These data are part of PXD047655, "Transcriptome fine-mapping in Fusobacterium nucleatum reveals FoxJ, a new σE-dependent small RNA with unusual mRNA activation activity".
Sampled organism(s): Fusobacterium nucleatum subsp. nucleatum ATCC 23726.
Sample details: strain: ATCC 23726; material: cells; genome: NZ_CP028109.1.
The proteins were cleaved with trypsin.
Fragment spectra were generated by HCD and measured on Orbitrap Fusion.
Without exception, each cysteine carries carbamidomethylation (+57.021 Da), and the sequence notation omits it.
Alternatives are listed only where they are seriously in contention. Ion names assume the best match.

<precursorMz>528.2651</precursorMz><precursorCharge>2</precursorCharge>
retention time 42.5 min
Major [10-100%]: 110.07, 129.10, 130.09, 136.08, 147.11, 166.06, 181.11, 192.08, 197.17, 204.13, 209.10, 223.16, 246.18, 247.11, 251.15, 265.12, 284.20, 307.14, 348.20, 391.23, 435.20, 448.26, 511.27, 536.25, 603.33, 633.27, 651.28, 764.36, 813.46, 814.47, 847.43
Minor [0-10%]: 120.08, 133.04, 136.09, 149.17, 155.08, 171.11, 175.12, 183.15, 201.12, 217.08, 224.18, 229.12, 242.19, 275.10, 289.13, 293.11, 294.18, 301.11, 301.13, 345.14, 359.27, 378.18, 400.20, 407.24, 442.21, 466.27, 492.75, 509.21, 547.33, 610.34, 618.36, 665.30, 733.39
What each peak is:
m/z 147.11: y1 +K
m/z 294.18: y2 +F
m/z 391.23: y3 +P
m/z 448.26: y4 +G
m/z 547.33: y5 +V
m/z 618.36: y6 +A
m/z 733.39: y7 +D
m/z 847.43: y8 +N
m/z 492.75: y9²⁺ +H
m/z 209.10: b2 +AH
m/z 509.21: b5 +NDA
m/z 665.30: b7 +VG
m/z 129.10: y1-H2O
m/z 130.09: y1-NH3
m/z 181.11: a2
m/z 301.11: internal NDA
m/z 110.07: imm(H)
m/z 120.08: imm(F)
Proposed sequence: AHNDAVGPFK
Match confidence: high
Elemental formula: C47H70N14O14
Error: -3.7 ppm
Intensity explained: 35%
Cleavages seen: 9 of 9
Protein: Glutamate dehydrogenase (gluD, D5RE87)
Location: 62-71
Taxon: Fusobacterium nucleatum
Specificity: one end was not made by the enzyme